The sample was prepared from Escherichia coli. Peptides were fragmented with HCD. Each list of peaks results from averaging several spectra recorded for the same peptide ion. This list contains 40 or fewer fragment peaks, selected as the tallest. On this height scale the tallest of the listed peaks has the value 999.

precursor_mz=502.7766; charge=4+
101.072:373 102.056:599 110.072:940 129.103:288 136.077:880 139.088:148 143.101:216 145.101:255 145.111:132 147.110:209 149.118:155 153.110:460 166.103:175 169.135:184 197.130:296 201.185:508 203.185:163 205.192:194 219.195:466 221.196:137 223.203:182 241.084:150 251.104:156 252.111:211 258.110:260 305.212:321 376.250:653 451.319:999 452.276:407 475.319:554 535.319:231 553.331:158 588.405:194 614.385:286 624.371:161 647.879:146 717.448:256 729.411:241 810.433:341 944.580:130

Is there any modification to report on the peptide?
Yes. Reportable: an iTRAQ 8-plex tag on the N-terminus and an iTRAQ 8-plex tag on K12.

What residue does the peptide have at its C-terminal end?
The residue is lysine (K).

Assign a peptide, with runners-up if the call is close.
(+304.21)-FTAEGVQEIDYK(+304.21) (99%)

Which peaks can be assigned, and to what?
y1 at 451.319 | y2 at 614.385 | y3 at 729.411 | b2 at 553.331 | b3 at 624.371 | b5 at 810.433 | b2-H2O at 535.319 | internal AEG at 258.110 | immonium Q at 101.072 | immonium E at 102.056 | immonium Y at 136.077 | cleaved tag at 305.212

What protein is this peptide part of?
Small ribosomal subunit protein bS18 (rpsR, P0A7T7), residues 13 to 24.

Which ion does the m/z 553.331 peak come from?
The m/z 553.331 peak is b2, meaning the first 2 residues (FT), charge 1+.

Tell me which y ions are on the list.
y1, y2 and y3.